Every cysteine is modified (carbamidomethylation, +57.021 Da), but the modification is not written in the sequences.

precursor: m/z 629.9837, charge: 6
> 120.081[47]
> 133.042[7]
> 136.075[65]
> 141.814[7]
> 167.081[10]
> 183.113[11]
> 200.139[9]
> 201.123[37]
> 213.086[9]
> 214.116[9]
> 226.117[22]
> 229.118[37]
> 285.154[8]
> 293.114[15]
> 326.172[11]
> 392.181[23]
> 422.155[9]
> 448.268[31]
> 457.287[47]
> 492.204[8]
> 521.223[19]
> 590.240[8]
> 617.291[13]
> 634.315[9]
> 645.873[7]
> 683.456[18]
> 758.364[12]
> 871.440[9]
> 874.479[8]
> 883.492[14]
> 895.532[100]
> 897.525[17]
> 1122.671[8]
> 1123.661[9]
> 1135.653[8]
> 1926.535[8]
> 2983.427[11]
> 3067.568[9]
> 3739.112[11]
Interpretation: VEYELSEEGDEPQYLDLPSTATSVNIPDLLPGRK
Conf.: 90%
Modifications: none
Chemical formula: C166H260N40O60
Calculated mass: 3773.8523 Da
Intensity explained: 70%
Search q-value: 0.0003
Protein: Fibronectin (FN1, P02751)
Position in protein: 752-785
Protein's organism: Homo sapiens
Observed mass: 3773.859 Da
Order taken from the database: V1-E2, L5-L17, P18-V24, N25-I26, P27-D28, P31-K34
Fragment matches: 136.075 immonium Y, 201.123 a2, 213.086 internal PD, 214.116 internal VN, 226.117 internal PQ, 229.118 b2, 293.114 internal EY, 326.172 internal DLP, 392.181 b3, 422.155 internal EYE, 448.268 y8(2+), 457.287 y4, 521.223 b4, 617.291 internal PQYLD, 645.873 y12-H2O(2+), 683.456 y6, 874.479 y17-H2O(2+), 883.492 y17(2+), 895.532 y8, 1122.671 y10

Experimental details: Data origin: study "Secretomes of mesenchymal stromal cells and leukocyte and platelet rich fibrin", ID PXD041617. Source species: Homo sapiens. Conditions of this sample: material: L-PRF conditioned medium; extract: conditioned medium, 3 kDa ultrafiltration. Enzyme: trypsin. Run on LTQ Orbitrap Elite, fragmented with HCD.